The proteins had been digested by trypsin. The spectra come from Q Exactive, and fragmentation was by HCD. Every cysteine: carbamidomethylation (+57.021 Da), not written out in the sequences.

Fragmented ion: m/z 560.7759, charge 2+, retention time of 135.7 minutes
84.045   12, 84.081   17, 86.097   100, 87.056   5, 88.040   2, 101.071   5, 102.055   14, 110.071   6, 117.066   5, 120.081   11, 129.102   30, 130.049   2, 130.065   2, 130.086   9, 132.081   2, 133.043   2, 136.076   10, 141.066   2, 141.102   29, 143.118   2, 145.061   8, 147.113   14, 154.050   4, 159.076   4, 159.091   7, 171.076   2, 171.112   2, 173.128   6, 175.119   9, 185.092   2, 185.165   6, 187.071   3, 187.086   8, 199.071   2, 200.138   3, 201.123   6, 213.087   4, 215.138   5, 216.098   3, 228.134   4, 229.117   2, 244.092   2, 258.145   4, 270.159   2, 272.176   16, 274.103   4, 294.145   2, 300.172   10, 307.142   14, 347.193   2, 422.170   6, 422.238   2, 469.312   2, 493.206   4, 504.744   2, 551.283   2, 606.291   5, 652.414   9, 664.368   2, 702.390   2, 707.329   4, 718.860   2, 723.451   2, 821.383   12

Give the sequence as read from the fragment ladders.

Neutral precursor mass: 1119.537 Da, from m/z 560.7759 at charge 2+.

Reading the y ions from the C-terminus, with water plus a proton (19.018) as the start:
y1 147.113: +128.095 = K
y2 307.142: +160.029 = C(+57.02)
y3 422.170: +115.028 = D
y4 493.206: +71.036 = A
y5 606.291: +113.085 = L/I
y6 707.329: +101.038 = T
y7 821.383: +114.054 = N
Remainder from the last y ion to MH+: 299.16 = tentatively L/I + W, order unknown

Sequence with mass gaps: (299.16 Da)NTLADCK. I and L are not distinguished.

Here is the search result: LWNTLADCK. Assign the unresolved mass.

299.16 Da is LW, whose residues add up to 299.163.
Its calculated mass is 1119.538 Da, and the precursor gives 1119.537.

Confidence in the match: confident
Fragment assignments: {"immonium K-NH3": 84.081, "immonium L/I": 86.097, "immonium N": 87.056, "immonium D": 88.040, "y(1)-H2O": 129.102, "y(1)-NH3": 130.086, "immonium C(cam)": 133.043, "y(1)": 147.113, "int AD-CO": 159.076, "immonium W": 159.091, "int AD": 187.071, "int TL": 215.138, "int NT": 216.098, "a(2)": 272.176, "b(2)": 300.172, "y(2)": 307.142, "y(3)": 422.170, "y(4)": 493.206, "y(5)": 606.291, "y(6)": 707.329, "y(7)": 821.383}